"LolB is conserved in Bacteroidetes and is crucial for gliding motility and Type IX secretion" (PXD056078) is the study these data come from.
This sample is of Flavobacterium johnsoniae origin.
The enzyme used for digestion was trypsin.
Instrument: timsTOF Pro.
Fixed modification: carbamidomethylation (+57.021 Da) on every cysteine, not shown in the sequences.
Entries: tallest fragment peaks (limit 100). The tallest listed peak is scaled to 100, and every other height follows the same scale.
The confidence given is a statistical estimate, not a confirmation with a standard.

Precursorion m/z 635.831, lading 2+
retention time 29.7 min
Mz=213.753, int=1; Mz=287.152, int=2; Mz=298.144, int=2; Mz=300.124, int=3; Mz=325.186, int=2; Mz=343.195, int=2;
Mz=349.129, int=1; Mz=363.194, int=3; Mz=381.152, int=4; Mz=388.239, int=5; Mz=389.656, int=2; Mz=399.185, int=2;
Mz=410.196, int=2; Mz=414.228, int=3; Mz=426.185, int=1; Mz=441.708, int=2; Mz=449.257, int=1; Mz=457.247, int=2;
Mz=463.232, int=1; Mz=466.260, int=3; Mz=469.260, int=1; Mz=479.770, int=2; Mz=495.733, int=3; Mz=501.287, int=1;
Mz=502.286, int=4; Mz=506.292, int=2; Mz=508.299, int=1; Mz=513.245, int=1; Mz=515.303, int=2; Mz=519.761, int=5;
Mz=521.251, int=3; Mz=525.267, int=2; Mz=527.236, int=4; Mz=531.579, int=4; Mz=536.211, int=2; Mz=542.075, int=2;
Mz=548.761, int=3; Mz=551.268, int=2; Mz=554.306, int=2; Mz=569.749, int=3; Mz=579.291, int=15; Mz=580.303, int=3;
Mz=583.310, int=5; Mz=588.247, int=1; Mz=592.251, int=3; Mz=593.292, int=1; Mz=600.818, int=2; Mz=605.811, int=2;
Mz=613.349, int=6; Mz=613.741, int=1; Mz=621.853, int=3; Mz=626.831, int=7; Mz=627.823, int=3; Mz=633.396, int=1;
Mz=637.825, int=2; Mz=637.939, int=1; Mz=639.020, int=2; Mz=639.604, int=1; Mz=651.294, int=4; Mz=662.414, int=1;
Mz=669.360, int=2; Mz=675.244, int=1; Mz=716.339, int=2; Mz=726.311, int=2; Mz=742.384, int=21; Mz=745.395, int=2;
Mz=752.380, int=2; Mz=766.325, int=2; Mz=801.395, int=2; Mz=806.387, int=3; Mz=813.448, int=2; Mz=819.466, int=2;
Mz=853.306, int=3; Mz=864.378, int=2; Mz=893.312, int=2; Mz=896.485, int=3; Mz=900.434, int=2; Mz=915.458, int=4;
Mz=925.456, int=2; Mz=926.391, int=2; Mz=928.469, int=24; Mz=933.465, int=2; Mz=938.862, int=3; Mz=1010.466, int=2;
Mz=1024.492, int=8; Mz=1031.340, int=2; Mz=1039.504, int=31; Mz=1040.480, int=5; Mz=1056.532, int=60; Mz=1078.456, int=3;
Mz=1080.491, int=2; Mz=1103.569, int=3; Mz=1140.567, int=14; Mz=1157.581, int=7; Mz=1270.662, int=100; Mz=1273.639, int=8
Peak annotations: 613.349 is y4, 742.384 is y5, 928.469 is y6, 1056.532 is y7, 1157.581 is y8, 579.291 is y8++, 343.195 is b3, 449.257 is y3-NH3, 1039.504 is y7-NH3, 519.761 is y7-H2O++, 1140.567 is y8-NH3, 325.186 is b3-H2O, 626.831 is precursor-H2O++, 1270.662 is precursor
Sequence: LTQWEFYKR, high, 99%
Mods: none; Matched intensity: 60%; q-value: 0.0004